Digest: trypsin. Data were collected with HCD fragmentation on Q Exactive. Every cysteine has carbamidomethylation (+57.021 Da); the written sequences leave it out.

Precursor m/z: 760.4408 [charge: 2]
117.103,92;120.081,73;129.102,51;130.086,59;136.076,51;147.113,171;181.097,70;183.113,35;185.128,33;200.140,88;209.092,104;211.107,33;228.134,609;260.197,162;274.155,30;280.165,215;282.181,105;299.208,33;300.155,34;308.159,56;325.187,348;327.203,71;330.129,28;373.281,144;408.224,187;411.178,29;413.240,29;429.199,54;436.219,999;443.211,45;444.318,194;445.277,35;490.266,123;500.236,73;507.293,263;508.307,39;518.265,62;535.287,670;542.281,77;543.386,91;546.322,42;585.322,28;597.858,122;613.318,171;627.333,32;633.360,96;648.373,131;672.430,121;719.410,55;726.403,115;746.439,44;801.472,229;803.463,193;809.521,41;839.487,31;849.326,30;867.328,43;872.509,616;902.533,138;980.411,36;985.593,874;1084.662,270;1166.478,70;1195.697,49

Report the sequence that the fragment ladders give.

Precursor at m/z 760.4408 and 2+, hence neutral mass 1518.867 Da.

With water plus a proton (19.018) as the starting point, the y ladder from the C-terminus reads:
y1 147.113: +128.095 = K
y2 260.197: +113.084 = L/I
y3 373.281: +113.084 = L/I
y4 444.318: +71.037 = A
y5 543.386: +99.068 = V
y6 672.430: +129.044 = E
y7 801.472: +129.042 = E
y8 872.509: +71.037 = A
y9 985.593: +113.084 = L/I
y10 1084.662: +99.069 = V
Remainder from the last y ion to MH+: 435.21 = a gap, left open

b ions in order from the N-terminus, measured from a proton (1.007):
b2 209.092: +208.085 = tentatively A + H, order unknown
b3 308.159: +99.067 = V
b4 436.219: +128.060 = Q
b5 535.287: +99.068 = V
b6 648.373: +113.086 = L/I
b7 719.410: +71.037 = A

Putting the steps together: [gap 208.085]VQVLAEEVALLK. This is not a full sequence. Read L as L or I.

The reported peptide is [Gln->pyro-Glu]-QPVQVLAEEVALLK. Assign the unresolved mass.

- [Gln->pyro-Glu]-QP: calculated 208.085, observed 208.085
Whole peptide: calculated 1518.866 Da, measured 1518.867.

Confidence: almost certain
Labelled peaks:
y1-H2O+	129.10
y1-NH3+	130.09
y1+	147.11
a2+	181.10
int. LA	185.13
int. VQ-CO	200.14
b2+	209.09
int. VQ	228.13
y2+	260.20
a3+	280.17
int. EVA	300.16
b3+	308.16
int. PVQ	325.19
int. VQV	327.20
int. AEE	330.13
y3+	373.28
a4+	408.22
int. VLAE	413.24
int. AEEV	429.20
b4+	436.22
int. LAEE	443.21
y4+	444.32
a5+	507.29
b5-NH3+	518.27
b5+	535.29
y5+	543.39
y11-H2O++	597.86
b6+	648.37
y6+	672.43
b7+	719.41
y7+	801.47
y8+	872.51
y9+	985.59
y10+	1084.66
y11-NH3+	1195.70
Probably co-isolated: SGETEDTFIADLVVGLSTGQIK, 3+, precursor 760.73. Ions: y4+ 445.28, y5+ 546.32, y6+ 633.36, y7+ 746.44, y8+ 803.46, y9+ 902.53, b11+ 1166.48